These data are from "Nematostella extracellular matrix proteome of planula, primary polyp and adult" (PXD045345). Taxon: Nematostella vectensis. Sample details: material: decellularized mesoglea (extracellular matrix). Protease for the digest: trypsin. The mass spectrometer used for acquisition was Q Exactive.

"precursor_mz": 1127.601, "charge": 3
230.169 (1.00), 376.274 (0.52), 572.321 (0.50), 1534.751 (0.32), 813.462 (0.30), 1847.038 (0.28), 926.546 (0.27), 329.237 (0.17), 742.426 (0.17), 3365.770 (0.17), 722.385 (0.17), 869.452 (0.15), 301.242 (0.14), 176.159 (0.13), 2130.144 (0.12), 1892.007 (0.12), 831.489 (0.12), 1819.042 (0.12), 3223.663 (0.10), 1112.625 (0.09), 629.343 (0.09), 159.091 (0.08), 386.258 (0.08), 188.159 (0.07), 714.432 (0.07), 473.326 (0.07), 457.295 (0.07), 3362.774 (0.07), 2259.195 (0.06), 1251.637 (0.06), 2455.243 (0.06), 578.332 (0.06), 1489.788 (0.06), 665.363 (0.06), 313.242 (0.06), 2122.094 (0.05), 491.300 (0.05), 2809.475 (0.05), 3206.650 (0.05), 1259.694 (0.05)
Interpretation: [TMT6plex]-VGADGLAIWFTEK[TMT6plex]PGEEGPVFGSSDK[TMT6plex]
Confidence: 0.99
Mods: a TMT 6/10/11-plex tag on the N-terminus, a TMT 6/10/11-plex tag on K13 and a TMT 6/10/11-plex tag on K26
Calculated mass: 3379.7909 Da
Backbone bonds with an ion: 20 of 25
Protein: L-type lectin-like domain-containing protein (NEMVEDRAFT_v1g129670, A7SS96)
Residues: 80-105
Taxon: Nematostella vectensis
Residues the ladder does not order: T11-E12, P14-E16, G18-V20
Peaks accounted for:
159.091	imm(W)
230.169	whole tag
301.242	a1+
329.237	b1+
376.274	y1+
386.258	b2+
457.295	b3+
491.300	y2+
572.321	b4+
578.332	y3+
629.343	b5+
665.363	y4+
714.432	a6+
722.385	y5+
742.426	b6+
813.462	b7+
869.452	y6+
926.546	b8+
1112.625	b9+
1251.637	y10+
1259.694	b10+
1489.788	b12+
1534.751	y13+
1819.042	a13+
1847.038	b13+
1892.007	y14+
2122.094	y16+
2130.144	b16+
2259.195	b17+
2455.243	y18+
2809.475	y22+